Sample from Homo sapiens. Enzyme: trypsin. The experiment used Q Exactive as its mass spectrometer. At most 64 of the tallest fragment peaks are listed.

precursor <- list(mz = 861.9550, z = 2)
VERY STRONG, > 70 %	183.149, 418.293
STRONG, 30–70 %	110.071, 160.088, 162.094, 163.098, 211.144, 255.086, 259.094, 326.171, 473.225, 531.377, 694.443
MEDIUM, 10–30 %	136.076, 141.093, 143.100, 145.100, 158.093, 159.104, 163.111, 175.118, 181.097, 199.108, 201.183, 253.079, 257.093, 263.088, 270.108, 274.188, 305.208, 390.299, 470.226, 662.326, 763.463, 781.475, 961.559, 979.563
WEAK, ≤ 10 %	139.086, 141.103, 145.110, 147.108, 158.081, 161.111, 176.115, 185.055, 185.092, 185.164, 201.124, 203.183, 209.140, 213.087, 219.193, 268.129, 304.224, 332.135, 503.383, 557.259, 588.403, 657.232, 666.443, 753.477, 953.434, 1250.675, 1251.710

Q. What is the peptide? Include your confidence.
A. [+304.2054]-IIYSPTVGDPIDE
ID confidence: 0.99
Not ruled out: none

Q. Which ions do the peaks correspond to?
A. immonium Y 136.08, y2 263.09, internal GDP 270.11, cleaved tag 305.21, internal DPI 326.17, a1 390.30, b1 418.29, internal PTVGD 470.23, y4 473.23, a2 503.38, b2 531.38, a3 666.44, b3 694.44, a4 753.48, b4-H2O 763.46, b4 781.48, b6-H2O 961.56, b6 979.56, b9 1250.68

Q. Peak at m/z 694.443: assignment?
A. The peak at m/z 694.443 belongs to b3, i.e. the first 3 residues (IIY), charge 1+.

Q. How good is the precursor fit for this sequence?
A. Computed m/z 861.9588, giving -4.4 ppm error.